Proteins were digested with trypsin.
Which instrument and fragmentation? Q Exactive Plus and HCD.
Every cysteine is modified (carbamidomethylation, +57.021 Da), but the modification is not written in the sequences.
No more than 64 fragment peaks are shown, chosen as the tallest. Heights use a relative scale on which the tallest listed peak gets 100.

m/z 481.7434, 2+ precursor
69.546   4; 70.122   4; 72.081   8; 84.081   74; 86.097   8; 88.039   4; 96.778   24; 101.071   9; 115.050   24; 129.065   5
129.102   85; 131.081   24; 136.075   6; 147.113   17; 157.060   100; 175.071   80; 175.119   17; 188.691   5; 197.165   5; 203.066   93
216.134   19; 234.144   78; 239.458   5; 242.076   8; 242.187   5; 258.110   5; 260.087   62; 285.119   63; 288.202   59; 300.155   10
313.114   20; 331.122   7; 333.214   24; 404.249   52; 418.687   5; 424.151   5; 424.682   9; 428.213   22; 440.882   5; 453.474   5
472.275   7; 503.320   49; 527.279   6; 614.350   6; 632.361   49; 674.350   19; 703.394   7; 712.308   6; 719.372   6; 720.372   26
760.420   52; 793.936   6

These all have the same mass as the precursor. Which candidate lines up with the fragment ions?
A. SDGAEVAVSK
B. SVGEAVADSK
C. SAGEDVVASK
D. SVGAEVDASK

Option A, SDGAEVAVSK. b and y ions that find a matching peak: 11 for A, 2 for B, 4 for C and 2 for D.

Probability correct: 99%
Labelled peaks: V immonium at 72.081; K-NH3 immonium at 84.081; D immonium at 88.039; internal-GA-CO at 101.071; internal-GA at 129.065; y1-H2O at 129.102; y1 at 147.113; a2 at 175.071; b2 at 203.066; y2-H2O at 216.134; y2 at 234.144; b3-H2O at 242.076; internal-GAE at 258.110; b3 at 260.087; internal-AEV at 300.155; b4-H2O at 313.114; b4 at 331.122; y3 at 333.214; y4 at 404.249; y5 at 503.320; y6-H2O at 614.350; y6 at 632.361; y7 at 703.394; y8 at 760.420